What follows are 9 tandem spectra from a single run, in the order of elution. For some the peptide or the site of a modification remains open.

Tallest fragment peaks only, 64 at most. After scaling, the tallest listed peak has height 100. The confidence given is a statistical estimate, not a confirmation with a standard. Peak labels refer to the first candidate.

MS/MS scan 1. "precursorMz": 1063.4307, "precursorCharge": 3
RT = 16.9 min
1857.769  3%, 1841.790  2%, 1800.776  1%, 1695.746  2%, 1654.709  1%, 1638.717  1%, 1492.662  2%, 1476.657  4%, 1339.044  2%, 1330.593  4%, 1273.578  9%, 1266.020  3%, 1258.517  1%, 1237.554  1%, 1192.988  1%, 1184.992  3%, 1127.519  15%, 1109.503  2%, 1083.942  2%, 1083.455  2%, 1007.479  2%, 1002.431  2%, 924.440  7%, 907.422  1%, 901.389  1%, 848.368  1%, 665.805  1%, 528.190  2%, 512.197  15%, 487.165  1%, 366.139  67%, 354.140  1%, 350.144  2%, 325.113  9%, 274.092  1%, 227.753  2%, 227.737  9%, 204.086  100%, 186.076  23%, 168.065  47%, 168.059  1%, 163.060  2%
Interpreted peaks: no assignments
Call: no peptide assigned

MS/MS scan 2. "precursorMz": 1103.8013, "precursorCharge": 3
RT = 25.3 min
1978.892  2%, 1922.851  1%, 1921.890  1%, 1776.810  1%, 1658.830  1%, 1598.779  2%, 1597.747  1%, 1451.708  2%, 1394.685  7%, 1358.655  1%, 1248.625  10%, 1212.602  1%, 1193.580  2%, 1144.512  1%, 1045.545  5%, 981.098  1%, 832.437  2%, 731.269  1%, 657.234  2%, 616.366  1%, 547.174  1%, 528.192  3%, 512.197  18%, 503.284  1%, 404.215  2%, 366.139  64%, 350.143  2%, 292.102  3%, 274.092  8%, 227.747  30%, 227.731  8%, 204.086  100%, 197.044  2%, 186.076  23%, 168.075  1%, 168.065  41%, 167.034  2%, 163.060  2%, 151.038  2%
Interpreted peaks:
- 204.086: HexNAc oxonium
- 366.139: HexHexNAc oxonium
- 168.065: HexNAc-2H2O oxonium
- 186.076: HexNAc-H2O oxonium
- 512.197: HexHexNAcFuc oxonium
- 1248.625: Y1+
- 274.092: NeuAc-H2O oxonium
- 1394.685: Y1+Fuc+
- 1045.545: Y0+
- 528.192: Hex2HexNAc oxonium
- 292.102: NeuAc oxonium
- 832.437: y8+
- 1451.708: Y2+
- 657.234: HexHexNAcNeuAc oxonium
- 404.215: y4+
- 616.366: y6+
- 1597.747: Y2+Fuc+
- 503.284: y5+
Call: N[Glycan:HexNAc5Hex5Fuc1NeuAc1]VTDLVEGAK with an M+1 precursor
Confidence: strong, 90%
Mods: an N-glycan of composition HexNAc5Hex5Fuc1NeuAc1 on N1
Elemental formula: C131H218N18O79
Share of listed intensity explained: 81%
Residues whose order the peaks leave open: N1-V2, T3-D4, E7-K10

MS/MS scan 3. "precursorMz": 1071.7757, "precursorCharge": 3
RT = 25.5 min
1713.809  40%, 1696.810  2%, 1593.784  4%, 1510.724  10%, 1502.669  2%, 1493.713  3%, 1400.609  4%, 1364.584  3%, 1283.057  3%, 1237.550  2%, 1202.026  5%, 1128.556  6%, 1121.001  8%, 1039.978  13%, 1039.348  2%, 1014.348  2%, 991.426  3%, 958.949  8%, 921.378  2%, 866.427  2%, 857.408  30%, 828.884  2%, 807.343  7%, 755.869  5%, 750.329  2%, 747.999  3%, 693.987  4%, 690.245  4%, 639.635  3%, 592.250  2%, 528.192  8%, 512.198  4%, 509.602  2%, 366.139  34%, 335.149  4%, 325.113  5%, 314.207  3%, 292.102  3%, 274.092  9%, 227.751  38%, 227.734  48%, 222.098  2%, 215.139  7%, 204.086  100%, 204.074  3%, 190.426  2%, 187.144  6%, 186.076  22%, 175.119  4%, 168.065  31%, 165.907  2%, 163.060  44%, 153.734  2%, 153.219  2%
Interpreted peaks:
- 204.086: HexNAc oxonium
- 1713.809: Y1+
- 366.139: HexHexNAc oxonium
- 168.065: HexNAc-2H2O oxonium
- 857.408: Y1++
- 186.076: HexNAc-H2O oxonium
- 1039.978: Y3++
- 1510.724: Y0+
- 1121.001: Y4++
- 528.192: Hex2HexNAc oxonium
- 958.949: Y2++
- 807.343: y7+
- 215.139: b2+
- 187.144: a2+
- 1202.026: Y5++
- 755.869: Y0++
- 335.149: y2+
- 175.119: y1+
- 639.635: Y2+++
- 314.207: b3+
- 921.378: y8+
- 592.250: y4+
Call: TIVYLNGSAQEC[Carbamidomethyl]R plus an N-glycan near 1703 Da; its composition is open
Confidence: strong, 90%

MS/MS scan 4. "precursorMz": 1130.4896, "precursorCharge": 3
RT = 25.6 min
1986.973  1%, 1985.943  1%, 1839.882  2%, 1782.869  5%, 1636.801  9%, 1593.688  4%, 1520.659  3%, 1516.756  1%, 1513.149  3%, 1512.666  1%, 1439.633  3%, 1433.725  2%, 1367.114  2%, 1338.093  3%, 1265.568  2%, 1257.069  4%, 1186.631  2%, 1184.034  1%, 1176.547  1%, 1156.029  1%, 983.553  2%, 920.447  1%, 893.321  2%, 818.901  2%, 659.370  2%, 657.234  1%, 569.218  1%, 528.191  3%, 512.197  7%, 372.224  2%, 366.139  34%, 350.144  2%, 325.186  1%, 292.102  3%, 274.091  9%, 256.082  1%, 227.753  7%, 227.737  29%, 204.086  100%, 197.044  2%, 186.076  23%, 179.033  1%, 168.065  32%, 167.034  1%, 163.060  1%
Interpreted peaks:
- 204.086: HexNAc oxonium
- 366.139: HexHexNAc oxonium
- 168.065: HexNAc-2H2O oxonium
- 186.076: HexNAc-H2O oxonium
- 1636.801: Y1+
- 512.197: HexHexNAcFuc oxonium
- 1782.869: Y1+Fuc+
- 528.191: Hex2HexNAc oxonium
- 818.901: Y1++
- 659.370: y7+
- 1433.725: Y0+
- 983.553: y10+
- 372.224: y4+
- 1839.882: Y2+
- 1985.943: Y2+Fuc+
- 325.186: PNI internal
- 920.447: Y2++
Call: YTADPNITSVGPAK carrying about 1956 Da of N-glycan of unsettled composition
Confidence: strong, 90%

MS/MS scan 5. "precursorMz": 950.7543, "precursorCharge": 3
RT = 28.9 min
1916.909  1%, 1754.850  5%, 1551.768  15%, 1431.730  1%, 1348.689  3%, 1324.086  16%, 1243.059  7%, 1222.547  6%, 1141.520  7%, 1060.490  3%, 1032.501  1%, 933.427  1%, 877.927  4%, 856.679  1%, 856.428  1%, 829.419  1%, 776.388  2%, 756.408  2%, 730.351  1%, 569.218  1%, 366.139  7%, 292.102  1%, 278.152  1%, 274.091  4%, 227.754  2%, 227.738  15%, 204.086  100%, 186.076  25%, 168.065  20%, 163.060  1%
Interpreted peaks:
- 204.086: HexNAc oxonium
- 186.076: HexNAc-H2O oxonium
- 168.065: HexNAc-2H2O oxonium
- 1551.768: Y1+
- 366.139: HexHexNAc oxonium
- 1754.850: Y2+
- 877.927: Y2++
- 1348.689: Y0+
- 776.388: Y1++
- 756.408: y6+
- 1916.909: Y3+
- 829.419: b7+
- 730.351: b6+
- 278.152: y2+
Call: TNYTLHVIEMK plus an N-glycan near 1502 Da; its composition is open
Confidence: strong, 90%

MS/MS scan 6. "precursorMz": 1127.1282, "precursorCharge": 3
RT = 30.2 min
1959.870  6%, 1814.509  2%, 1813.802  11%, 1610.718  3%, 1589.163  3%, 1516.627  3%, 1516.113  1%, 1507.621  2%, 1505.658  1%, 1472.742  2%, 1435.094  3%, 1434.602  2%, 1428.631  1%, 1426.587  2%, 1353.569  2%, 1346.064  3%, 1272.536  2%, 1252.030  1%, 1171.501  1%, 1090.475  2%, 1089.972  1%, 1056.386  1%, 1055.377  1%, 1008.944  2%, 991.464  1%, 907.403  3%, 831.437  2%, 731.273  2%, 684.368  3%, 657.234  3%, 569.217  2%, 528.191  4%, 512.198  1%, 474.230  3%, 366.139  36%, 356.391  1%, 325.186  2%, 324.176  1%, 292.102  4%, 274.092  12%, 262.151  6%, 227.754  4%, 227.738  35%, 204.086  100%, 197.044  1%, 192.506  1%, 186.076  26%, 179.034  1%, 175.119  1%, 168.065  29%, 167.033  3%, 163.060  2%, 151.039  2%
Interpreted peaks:
- 204.086: HexNAc oxonium
- 366.139: HexHexNAc oxonium
- 168.065: HexNAc-2H2O oxonium
- 186.076: HexNAc-H2O oxonium
- 1813.802: Y1+
- 262.151: y2+
- 1959.870: Y1+Fuc+
- 528.191: Hex2HexNAc oxonium
- 1610.718: Y0+
- 684.368: y6+
- 474.230: y4+
- 907.403: Y1++
- 1008.944: Y2++
- 1090.475: Y3++ isotope
- 831.437: y7+
- 512.198: HexHexNAcFuc oxonium
- 1089.972: Y3++
- 1252.030: Y5++
- 991.464: y8+
- 175.119: y1+
Call: FENQTC[Carbamidomethyl]FPLPDSR carrying about 1769 Da of N-glycan of unsettled composition
Confidence: strong, 90%

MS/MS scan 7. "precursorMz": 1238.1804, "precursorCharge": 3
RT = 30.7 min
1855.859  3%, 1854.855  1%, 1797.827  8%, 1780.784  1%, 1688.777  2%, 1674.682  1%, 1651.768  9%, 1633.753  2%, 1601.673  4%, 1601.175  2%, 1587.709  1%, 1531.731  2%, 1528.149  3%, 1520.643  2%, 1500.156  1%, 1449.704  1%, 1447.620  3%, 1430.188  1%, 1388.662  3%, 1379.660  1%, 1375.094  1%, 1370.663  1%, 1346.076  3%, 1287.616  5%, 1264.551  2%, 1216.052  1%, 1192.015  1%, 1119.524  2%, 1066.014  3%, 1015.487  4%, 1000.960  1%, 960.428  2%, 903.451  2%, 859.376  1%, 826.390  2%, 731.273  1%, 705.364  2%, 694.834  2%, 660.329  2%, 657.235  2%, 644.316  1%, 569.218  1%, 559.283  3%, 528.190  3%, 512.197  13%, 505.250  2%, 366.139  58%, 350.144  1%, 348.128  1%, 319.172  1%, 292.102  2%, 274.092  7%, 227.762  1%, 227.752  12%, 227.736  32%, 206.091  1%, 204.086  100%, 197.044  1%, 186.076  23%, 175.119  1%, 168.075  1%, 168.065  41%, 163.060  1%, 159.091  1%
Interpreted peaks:
- 204.086: HexNAc oxonium
- 366.139: HexHexNAc oxonium
- 168.065: HexNAc-2H2O oxonium
- 186.076: HexNAc-H2O oxonium
- 512.197: HexHexNAcFuc oxonium
- 1651.768: Y1+
- 1797.827: Y1+Fuc+
- 274.092: NeuAc-H2O oxonium
- 1015.487: y9-NH3+
- 528.190: Hex2HexNAc oxonium
- 1855.859: Y2+ isotope
- 505.250: y4+
- 292.102: NeuAc oxonium
- 660.329: y11++
- 657.235: HexHexNAcNeuAc oxonium
- 705.364: y6+
- 826.390: Y1++
- 1000.960: Y2+Fuc++
- 159.091: immonium W
- 175.119: y1+
- 1854.855: Y2+
- 319.172: y3+
Call: ETWNN[Glycan:HexNAc5Hex5Fuc1NeuAc1]VTVWGSR with an M+1 precursor
Confidence: strong, 90%
Mods: an N-glycan of composition HexNAc5Hex5Fuc1NeuAc1 on N5
Elemental formula: C151H235N25O82
Share of listed intensity explained: 71%
Residues whose order the peaks leave open: T2-V6, T7-V8, G10-S11

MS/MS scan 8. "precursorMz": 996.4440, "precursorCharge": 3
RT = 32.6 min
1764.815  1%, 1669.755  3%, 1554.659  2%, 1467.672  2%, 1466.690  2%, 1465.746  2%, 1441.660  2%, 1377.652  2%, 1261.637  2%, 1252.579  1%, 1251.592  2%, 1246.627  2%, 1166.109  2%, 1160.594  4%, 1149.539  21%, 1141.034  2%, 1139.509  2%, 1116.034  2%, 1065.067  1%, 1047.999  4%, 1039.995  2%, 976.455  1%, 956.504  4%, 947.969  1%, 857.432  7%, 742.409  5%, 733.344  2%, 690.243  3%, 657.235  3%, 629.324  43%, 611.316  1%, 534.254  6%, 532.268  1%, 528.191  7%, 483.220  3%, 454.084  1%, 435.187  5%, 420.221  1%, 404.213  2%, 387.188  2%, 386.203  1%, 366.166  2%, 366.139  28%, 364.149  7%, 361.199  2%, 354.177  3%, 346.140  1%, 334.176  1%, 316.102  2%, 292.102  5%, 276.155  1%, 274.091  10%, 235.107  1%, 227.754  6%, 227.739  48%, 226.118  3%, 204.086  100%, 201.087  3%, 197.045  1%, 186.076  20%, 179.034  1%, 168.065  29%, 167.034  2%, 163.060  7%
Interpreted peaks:
- 204.086: HexNAc oxonium
- 629.324: y5+
- 168.065: HexNAc-2H2O oxonium
- 366.139: HexHexNAc oxonium
- 1149.539: Y1++
- 186.076: HexNAc-H2O oxonium
- 364.149: b3+
- 857.432: y7+
- 528.191: Hex2HexNAc oxonium
- 534.254: b5+
- 435.187: b4+
- 742.409: y6+
- 956.504: y8+
- 1047.999: Y0++
- 1160.594: y10+
- 483.220: PQQE internal
- 201.087: b2+
- 354.177: PQQ internal
- 226.118: PQ internal
- 404.213: y3+
- 1261.637: y11+
- 1466.690: b14+
- 387.188: y3-NH3+
- 1139.509: b11+
- 235.107: YA internal
- 947.969: y17++
- 386.203: y3-H2O+
- 532.268: y4+
- 334.176: YAV internal
- 276.155: y2+
- 611.316: y5-H2O+
- 346.140: b3-H2O+
Call: AEYAVANDTGFVDIPQQEK plus an N-glycan near 892 Da; its composition is open
Confidence: strong, 90%

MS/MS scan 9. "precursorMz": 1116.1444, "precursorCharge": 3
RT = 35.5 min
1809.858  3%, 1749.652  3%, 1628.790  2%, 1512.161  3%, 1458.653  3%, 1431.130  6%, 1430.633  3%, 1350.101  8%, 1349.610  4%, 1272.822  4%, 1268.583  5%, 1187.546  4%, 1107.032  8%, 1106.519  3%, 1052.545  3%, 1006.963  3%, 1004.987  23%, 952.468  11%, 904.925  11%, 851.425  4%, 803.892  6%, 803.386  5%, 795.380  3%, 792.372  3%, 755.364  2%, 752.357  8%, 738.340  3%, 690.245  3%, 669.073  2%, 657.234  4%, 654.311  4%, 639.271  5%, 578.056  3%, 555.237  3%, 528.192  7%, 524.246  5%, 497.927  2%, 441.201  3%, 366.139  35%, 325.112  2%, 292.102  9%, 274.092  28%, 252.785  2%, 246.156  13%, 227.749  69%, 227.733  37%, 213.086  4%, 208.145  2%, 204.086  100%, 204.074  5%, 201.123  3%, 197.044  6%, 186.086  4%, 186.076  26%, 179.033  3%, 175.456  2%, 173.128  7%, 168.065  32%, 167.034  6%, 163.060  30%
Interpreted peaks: no assignments
Call: unknown

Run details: The digesting enzyme was trypsin. Ions fragmented via HCD.